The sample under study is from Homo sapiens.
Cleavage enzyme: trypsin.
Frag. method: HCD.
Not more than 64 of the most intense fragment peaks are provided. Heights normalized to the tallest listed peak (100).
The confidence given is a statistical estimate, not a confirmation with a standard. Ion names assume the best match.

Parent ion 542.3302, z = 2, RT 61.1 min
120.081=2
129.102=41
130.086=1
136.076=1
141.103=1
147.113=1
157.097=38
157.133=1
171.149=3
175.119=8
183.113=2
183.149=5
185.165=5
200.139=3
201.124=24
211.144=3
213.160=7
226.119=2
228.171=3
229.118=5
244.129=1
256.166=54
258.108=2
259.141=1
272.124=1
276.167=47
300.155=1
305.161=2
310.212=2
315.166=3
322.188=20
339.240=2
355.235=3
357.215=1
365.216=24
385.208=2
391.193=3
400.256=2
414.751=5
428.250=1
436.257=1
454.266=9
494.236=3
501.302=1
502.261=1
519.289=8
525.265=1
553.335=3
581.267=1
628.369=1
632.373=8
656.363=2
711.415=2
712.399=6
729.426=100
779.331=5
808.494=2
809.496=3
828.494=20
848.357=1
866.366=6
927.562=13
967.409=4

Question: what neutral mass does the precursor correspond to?
Mass (neutral) 1082.646 Da, computed as (m/z − 1.00728) × 2.

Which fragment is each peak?
175.119 = y1 | 276.167 = y2 | 391.193 = y3 | 519.289 = y4 | 632.373 = y5 | 729.426 = y6 | 365.216 = y6 2+ | 828.494 = y7 | 414.751 = y7 2+ | 927.562 = y8 | 157.097 = b1 | 256.166 = b2 | 355.235 = b3 | 808.494 = b7 | 259.141 = y2-NH3 | 502.261 = y4-NH3 | 711.415 = y6-H2O | 712.399 = y6-NH3 | 129.102 = a1 | 228.171 = a2 | 183.149 = internal-PL-CO | 211.144 = internal-PL | 244.129 = internal-KD | 310.212 = internal-VPL | 339.240 = internal-PLK | 357.215 = internal-LKD | 454.266 = internal-PLKD

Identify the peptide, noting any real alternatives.
(carb)-IVVPLKDTR
Estimated confidence: secure, 99%
Competing matches: none

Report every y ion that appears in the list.
y1, y2, y3, y4, y5, y6, y7 and y8.